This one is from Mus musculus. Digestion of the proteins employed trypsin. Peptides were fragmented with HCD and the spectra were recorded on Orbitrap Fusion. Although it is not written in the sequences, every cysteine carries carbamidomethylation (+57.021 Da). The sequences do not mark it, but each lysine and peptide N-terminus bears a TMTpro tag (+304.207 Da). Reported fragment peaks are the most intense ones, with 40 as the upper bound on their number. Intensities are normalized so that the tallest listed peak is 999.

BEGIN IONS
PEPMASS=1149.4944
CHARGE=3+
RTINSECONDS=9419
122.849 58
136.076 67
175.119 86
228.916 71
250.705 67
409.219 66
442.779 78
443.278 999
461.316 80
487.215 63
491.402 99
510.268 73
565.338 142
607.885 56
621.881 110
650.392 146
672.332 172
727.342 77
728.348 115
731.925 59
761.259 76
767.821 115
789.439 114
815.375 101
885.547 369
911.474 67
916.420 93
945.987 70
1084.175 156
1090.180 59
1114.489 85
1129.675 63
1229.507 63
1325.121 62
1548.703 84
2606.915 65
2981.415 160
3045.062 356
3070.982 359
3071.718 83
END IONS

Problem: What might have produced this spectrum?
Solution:
* RPVLDPFIGYDEDS[Phospho]MDS[Phospho]ETSSMTSFR, probability 0.95

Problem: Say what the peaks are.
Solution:
136.076	immonium Y
175.119	y1
409.219	y3
443.278	b5^2+
461.316	b1
510.268	y4
565.338	b7^2+
621.881	b8^2+
650.392	b9^2+
728.348	y6
731.925	b10^2+
789.439	b11^2+
815.375	y7
885.547	b5
911.474	b13^2+
916.420	y8
945.987	b14-H3PO4^2+
1114.489	y10-H3PO4
1129.675	b7
1229.507	y11-H3PO4